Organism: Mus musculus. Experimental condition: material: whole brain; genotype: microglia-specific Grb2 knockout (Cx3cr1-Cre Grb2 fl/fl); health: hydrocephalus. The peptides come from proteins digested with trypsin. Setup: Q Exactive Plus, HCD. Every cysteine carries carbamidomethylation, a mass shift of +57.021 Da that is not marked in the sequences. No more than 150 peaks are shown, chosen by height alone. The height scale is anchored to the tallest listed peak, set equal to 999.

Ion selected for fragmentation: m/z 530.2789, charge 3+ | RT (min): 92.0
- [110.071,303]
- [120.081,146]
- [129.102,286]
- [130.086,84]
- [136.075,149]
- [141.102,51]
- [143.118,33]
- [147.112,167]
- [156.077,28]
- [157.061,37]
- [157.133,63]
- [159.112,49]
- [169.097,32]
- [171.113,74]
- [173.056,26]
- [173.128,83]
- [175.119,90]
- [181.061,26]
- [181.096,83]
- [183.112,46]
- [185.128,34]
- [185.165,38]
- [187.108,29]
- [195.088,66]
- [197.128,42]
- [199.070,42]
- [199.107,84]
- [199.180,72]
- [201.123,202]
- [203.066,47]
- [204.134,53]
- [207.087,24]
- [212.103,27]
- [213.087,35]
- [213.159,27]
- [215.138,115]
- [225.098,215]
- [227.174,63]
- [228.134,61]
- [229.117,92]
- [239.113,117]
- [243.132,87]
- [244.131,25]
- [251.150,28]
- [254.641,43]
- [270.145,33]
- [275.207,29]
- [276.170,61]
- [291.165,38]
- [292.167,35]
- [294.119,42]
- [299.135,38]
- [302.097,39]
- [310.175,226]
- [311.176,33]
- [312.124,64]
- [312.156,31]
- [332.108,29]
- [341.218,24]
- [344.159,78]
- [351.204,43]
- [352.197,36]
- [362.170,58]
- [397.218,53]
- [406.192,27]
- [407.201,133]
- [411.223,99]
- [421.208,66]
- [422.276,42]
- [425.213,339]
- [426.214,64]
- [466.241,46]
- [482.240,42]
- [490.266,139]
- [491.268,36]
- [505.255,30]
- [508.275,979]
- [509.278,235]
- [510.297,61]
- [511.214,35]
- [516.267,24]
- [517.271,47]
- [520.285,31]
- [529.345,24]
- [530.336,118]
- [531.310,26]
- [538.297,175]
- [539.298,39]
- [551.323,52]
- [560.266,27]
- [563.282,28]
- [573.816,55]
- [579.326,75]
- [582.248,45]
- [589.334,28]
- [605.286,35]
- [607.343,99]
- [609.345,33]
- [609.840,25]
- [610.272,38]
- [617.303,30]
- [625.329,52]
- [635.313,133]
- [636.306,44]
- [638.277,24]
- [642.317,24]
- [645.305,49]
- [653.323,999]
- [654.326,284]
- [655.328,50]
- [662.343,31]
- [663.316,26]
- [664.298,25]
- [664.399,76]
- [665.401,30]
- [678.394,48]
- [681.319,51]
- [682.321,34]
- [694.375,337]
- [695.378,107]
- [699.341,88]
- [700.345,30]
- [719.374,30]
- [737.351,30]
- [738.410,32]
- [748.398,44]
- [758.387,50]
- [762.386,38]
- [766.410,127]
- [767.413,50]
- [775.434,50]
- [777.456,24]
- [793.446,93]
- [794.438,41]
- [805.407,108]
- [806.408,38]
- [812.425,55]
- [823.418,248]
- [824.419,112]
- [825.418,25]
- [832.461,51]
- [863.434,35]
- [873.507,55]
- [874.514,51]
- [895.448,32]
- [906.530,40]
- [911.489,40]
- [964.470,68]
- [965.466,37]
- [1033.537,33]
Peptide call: HSSLIDIESVPTYK [high]
Chemical formula: C71H113N17O24
Cleavages seen: 11 of 13
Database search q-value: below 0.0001
Neutral mass: 1587.815 Da
Order not shown by the fragments: H1-S2, S3-L4
Peak annotations: 147.112: y1 | 310.175: y2 | 411.223: y3 | 508.275: y4 | 254.641: y4^2 | 607.343: y5 | 694.375: y6 | 823.418: y7 | 225.098: b2 | 425.213: b4 | 538.297: b5 | 653.323: b6 | 766.410: b7 | 895.448: b8 | 129.102: y1-H2O | 130.086: y1-NH3 | 292.167: y2-H2O | 490.266: y4-H2O | 589.334: y5-H2O | 805.407: y7-H2O | 207.087: b2-H2O | 294.119: b3-H2O | 407.201: b4-H2O | 520.285: b5-H2O | 635.313: b6-H2O | 748.398: b7-H2O | 964.470: b9-H2O | 397.218: a4 | 625.329: a6 | 738.410: a7 | 159.112: int. SV-CO | 169.097: int. SV-H2O | 171.113: int. PT-CO | 173.128: int. SL-CO | 181.096: int. PT-H2O | 183.112: int. SL-H2O | 187.108: int. SV | 197.128: int. VP | 199.107: int. PT | 199.180: int. LI-CO | 201.123: int. SL | 215.138: int. IE-CO | 227.174: int. LI | 229.117: int. ID | 243.132: int. IE | 344.159: int. PTY-H2O | 362.170: int. PTY | 110.071: imm. H | 136.075: imm. Y | 311.176: y2 isotope | 426.214: b4 isotope | 491.268: y4-H2O isotope | 509.278: y4 isotope | 539.298: b5 isotope | 654.326: b6 isotope | 655.328: b6 2nd isotope | 695.378: y6 isotope | 767.413: b7 isotope | 806.408: y7-H2O isotope | 824.419: y7 isotope | 825.418: y7 2nd isotope | 965.466: b9-H2O isotope